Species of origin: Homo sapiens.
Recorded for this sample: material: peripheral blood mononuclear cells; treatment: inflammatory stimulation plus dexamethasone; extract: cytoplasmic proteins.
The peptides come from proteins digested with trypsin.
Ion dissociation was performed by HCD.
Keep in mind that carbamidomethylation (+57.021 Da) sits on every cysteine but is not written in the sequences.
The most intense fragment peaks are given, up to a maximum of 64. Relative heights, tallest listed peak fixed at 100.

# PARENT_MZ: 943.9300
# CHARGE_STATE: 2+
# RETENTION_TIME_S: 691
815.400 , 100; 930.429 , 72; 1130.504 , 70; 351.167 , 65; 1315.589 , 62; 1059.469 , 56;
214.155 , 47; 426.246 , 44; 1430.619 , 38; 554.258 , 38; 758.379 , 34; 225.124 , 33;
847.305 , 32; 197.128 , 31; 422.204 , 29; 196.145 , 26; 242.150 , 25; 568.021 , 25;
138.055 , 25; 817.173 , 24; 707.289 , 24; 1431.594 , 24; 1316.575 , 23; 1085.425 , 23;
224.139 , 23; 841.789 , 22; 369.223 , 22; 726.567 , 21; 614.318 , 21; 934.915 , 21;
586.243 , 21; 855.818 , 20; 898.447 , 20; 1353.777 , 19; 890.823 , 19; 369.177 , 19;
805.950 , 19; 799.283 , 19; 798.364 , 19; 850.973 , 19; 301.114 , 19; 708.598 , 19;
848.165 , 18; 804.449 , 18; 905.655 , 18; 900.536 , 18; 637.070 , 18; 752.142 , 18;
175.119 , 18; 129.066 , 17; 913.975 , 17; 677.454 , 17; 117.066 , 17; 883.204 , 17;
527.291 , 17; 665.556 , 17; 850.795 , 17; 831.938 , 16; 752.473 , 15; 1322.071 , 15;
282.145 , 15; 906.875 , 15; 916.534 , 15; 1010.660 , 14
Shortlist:
1. QLGSAN[+0.9840]GQAEDGGSSTGPPR 95%
Theoretical neutral mass: 1885.8402 Da; Error: +2.8 ppm; Intensity explained: 49%; Bond coverage: 13 of 19; From protein: Rho guanine nucleotide exchange factor 18 (ARHGEF18, Q6ZSZ5); Position in protein: 889-908; Protein's organism: Homo sapiens; Measured neutral mass: 1885.845 Da; Residues whose order the peaks leave open: Q1-L2, G3-A5, G7-Q8, G13-S14
Ion assignments: y(9) 815.400, y(10) 930.429, y(12) 1130.504, y(14) 1315.589, y(11) 1059.469, a(2) 214.155, y(4) 426.246, y(15) 1430.619, b(6)-H2O 554.258, y(8) 758.379, b(2)-NH3 225.124, b(2) 242.150, y(15)-NH3 2+ 707.289, b(2)-H2O 224.139, y(3) 369.223, y(6) 614.318, p-H2O 2+ 934.915, b(4)-NH3 369.177, y(9)-NH3 798.364, int. N[+0.9840]GQ 301.114, y(1) 175.119, y(5) 527.291, b(3)-NH3 282.145